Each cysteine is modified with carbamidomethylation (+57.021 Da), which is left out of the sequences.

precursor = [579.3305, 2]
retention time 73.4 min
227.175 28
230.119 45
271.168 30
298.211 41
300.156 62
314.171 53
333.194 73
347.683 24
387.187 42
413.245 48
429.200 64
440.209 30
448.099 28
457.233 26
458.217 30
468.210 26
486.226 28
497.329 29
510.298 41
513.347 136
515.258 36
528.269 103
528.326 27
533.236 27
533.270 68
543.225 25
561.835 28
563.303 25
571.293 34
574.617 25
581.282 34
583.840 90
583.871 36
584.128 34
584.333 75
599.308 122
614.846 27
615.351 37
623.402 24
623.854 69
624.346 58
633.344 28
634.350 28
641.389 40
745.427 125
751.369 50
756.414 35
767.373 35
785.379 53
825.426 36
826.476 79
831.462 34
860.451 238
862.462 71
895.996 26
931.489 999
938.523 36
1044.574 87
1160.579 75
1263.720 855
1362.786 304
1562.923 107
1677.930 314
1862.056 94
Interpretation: LIADIVEAWK
Confidence: firm
Molecular formula: C55H88N12O15; Calculated monoisotopic mass: 1156.6492 Da; Matched intensity: 32%; Bonds covered: 6 of 9; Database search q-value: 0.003; Measured neutral mass: 1156.646 Da
Fragment assignments:
- b2, 227.175
- b3, 298.211
- int. IAD, 300.156
- y2, 333.194
- b4, 413.245
- int. DIVE, 457.233
- y4-H2O, 515.258
- y4, 533.270
- y6, 745.427
- y7, 860.451
- y8, 931.489
- y9, 1044.574

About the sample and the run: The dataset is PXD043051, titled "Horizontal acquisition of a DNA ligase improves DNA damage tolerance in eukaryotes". The analysed material came from Adineta vaga. Sample conditions: material: whole animal soluble protein extract. The digest was prepared with trypsin. Acquisition was done on timsTOF Pro.